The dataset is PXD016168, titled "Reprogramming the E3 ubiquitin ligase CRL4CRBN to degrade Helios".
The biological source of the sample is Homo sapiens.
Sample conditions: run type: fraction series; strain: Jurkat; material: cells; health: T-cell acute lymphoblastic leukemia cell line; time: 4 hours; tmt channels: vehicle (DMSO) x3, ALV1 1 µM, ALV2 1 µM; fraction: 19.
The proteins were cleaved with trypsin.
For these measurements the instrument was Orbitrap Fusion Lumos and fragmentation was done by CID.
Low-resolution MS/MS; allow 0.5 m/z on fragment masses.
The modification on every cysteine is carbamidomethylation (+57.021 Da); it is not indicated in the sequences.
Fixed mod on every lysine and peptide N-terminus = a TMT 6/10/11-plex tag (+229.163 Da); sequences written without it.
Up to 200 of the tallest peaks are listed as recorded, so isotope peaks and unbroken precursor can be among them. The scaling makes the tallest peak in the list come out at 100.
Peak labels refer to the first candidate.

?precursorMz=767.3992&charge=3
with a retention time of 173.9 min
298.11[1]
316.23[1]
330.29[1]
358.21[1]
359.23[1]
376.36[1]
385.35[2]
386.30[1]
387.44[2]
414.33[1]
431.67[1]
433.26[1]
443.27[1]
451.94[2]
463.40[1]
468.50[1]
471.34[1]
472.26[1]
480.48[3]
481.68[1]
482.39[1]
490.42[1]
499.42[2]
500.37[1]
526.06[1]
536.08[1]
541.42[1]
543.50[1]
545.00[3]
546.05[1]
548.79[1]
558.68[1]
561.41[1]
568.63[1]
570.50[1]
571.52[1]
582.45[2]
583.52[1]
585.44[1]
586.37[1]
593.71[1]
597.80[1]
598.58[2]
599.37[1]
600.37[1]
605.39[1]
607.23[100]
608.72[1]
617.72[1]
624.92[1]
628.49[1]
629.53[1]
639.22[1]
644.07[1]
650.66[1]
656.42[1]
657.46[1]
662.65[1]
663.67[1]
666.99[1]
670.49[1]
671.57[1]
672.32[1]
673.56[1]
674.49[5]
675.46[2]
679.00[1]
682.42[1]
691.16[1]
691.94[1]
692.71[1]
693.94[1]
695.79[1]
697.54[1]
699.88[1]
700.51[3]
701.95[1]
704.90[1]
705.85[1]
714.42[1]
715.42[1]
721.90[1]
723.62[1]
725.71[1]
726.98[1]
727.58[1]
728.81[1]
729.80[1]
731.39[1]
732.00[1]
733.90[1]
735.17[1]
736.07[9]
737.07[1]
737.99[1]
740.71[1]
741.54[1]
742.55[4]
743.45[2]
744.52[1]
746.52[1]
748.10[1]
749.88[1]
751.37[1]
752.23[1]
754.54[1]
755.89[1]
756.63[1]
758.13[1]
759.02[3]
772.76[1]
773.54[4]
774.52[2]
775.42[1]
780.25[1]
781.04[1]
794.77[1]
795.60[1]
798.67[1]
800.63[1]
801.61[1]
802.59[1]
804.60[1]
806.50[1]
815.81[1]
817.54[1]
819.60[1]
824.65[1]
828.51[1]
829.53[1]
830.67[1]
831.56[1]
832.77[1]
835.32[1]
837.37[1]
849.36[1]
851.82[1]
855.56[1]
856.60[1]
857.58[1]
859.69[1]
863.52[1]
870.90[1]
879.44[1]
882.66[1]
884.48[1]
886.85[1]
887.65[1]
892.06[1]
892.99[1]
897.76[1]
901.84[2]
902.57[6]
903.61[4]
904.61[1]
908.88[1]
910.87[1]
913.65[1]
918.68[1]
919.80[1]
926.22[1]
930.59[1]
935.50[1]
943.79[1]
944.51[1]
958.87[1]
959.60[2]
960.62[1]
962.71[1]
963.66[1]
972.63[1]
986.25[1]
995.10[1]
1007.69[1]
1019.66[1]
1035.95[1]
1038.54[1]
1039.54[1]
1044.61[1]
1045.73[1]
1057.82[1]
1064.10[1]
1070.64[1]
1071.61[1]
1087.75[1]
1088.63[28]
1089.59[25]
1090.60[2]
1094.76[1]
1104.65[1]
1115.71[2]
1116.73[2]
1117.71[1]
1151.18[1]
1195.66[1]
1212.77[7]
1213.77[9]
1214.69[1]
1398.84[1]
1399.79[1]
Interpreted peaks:
- y10 2+, 607.23
- b8, 1088.63
- y10, 1212.77
- b6, 902.57
- b4, 674.49
- b5, 773.54
- b6 iso1, 903.61
- y6, 742.55
- b8 2+, 545.00
- b7 2+, 480.48
- b5 iso1, 774.52
- b6 2+, 451.94
- b4 iso1, 675.46
- y6 iso1, 743.45
Suggested sequence: AIEMVEGEPPYLNENPLR
Reliability: firm, 99%
Also possible: none in contention
Elemental formula: C99[13C]4H163N24[15N]O32S | Monoisotopic mass: 2299.1721 Da | Error: +1.6 ppm | Backbone bonds with an ion: 6 of 17 | Precursor neutral mass: 2299.176 Da | Specificity: one end was not made by the enzyme | Order taken from the database: A1-M4, P9-L12, N13-R18